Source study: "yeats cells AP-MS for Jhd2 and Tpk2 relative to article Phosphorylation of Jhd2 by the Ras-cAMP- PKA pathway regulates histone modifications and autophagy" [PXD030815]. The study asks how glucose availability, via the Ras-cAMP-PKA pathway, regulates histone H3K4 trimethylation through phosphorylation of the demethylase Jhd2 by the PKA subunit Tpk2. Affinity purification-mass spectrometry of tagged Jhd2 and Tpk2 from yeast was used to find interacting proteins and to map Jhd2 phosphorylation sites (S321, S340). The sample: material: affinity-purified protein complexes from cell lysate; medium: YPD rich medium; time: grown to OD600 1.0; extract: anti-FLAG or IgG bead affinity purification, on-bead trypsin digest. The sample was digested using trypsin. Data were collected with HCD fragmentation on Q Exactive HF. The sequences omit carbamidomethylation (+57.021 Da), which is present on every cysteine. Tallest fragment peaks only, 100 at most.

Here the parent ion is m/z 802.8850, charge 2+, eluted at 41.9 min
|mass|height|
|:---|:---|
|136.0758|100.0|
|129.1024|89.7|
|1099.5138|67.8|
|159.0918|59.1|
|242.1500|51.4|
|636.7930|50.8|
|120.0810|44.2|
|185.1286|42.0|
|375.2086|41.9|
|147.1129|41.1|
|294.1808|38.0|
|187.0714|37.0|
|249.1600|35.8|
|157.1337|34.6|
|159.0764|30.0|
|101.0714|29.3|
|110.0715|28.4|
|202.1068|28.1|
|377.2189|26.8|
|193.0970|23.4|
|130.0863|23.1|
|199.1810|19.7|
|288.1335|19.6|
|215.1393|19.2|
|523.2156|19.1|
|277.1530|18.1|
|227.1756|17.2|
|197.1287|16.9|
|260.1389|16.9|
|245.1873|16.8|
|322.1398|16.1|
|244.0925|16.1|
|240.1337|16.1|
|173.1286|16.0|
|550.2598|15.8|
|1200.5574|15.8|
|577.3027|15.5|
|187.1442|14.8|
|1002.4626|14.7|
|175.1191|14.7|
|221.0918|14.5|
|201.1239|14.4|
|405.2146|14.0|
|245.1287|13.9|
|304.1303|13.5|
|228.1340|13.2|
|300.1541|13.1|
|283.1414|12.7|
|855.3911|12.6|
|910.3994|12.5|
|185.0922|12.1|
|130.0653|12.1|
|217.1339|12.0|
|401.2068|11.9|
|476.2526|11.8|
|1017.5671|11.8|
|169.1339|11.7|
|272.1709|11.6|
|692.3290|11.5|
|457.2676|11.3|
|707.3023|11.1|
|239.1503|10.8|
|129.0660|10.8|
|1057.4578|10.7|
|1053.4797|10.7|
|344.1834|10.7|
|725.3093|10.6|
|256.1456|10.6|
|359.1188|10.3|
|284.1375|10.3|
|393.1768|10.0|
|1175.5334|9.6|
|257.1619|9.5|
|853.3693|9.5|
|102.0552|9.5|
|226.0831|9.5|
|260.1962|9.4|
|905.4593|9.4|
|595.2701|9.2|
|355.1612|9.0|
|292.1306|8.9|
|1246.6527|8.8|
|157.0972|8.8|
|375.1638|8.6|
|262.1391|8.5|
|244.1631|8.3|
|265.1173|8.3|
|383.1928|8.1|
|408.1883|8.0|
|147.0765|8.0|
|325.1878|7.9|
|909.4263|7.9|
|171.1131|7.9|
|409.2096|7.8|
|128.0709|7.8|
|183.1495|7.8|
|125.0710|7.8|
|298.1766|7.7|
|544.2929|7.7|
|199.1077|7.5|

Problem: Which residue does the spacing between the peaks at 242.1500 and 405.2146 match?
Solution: Subtraction gives 163.0646, which matches the residue mass of tyrosine (Y) (163.0633).

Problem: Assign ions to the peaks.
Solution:
* 147.1129 = y1 +K
* 375.2086 = y3 +PM
* 476.2526 = y4 +T
* 577.3027 = y5 +T
* 692.3290 = y6 +D
* 855.3911 = y7 +Y
* 1002.4626 = y8 +F
* 1099.5138 = y9 +P
* 550.2598 = y9++
* 1200.5574 = y10 +T
* 185.1286 = b2 +LA
* 242.1500 = b3 +G
* 405.2146 = b4 +Y
* 129.1024 = y1-H2O
* 130.0863 = y1-NH3
* 157.1337 = a2
* 377.2189 = a4
* 292.1306 = int(AGY)
* 300.1541 = int(TTP)
* 304.1303 = int(GYT-H2O)
* 322.1398 = int(GYT)
* 393.1768 = int(AGYT)
* 523.2156 = int(PFYD)
* 725.3093 = int(PFYDTT)
* 120.0810 = F immonium
* 136.0758 = Y immonium

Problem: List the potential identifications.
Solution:
1. LAGYTPFYDTTPMK, probability 0.99